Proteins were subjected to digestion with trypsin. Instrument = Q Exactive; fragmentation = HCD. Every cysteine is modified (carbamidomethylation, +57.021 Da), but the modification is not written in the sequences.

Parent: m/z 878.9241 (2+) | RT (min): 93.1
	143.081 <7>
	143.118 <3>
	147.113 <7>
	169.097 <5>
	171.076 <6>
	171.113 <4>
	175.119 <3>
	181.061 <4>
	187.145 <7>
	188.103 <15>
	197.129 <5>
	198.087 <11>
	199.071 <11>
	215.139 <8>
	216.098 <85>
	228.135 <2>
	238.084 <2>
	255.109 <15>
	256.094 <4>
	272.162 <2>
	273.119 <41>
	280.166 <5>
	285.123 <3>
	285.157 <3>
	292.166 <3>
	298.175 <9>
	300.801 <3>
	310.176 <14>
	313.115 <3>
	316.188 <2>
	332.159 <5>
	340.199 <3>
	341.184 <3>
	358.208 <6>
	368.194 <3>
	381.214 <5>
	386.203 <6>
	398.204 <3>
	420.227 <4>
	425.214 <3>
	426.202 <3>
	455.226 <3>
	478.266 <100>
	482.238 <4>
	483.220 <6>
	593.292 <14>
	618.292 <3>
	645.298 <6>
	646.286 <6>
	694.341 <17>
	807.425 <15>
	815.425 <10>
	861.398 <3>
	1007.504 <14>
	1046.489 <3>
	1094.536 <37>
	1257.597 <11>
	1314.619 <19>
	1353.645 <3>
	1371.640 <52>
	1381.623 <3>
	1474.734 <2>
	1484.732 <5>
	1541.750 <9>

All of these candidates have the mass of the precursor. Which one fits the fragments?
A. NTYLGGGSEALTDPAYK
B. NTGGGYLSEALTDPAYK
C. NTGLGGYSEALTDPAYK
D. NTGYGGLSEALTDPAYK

C, sequence NTGLGGYSEALTDPAYK. Matches (b and y ions) = 11 for A, 13 for B, 17 for C and 13 for D.

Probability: 99%
Labelled peaks: y1 at 147.11, y2 at 310.18, y3 at 381.21, y4 at 478.27, y5 at 593.29, y6 at 694.34, y7 at 807.43, y9 at 1007.50, y10 at 1094.54, y11 at 1257.60, y12 at 1314.62, y13 at 1371.64, y14 at 1484.73, y15 at 1541.75, b2 at 216.10, b3 at 273.12, b4 at 386.20, y2-H2O at 292.17, b2-H2O at 198.09, b2-NH3 at 199.07, b3-H2O at 255.11, b3-NH3 at 256.09, b4-H2O at 368.19, b5-H2O at 425.21, b5-NH3 at 426.20, b6-H2O at 482.24, b6-NH3 at 483.22, b7-H2O at 645.30, b7-NH3 at 646.29, b11-NH3 at 1046.49, a2 at 188.10, a4 at 358.21, internal GL-CO at 143.12, internal PA at 169.10, internal GL at 171.11, internal LT-CO at 187.15, internal LT-H2O at 197.13, internal LT at 215.14, internal GLG at 228.14, internal TGL at 272.16, internal GLGG at 285.16, internal PAY at 332.16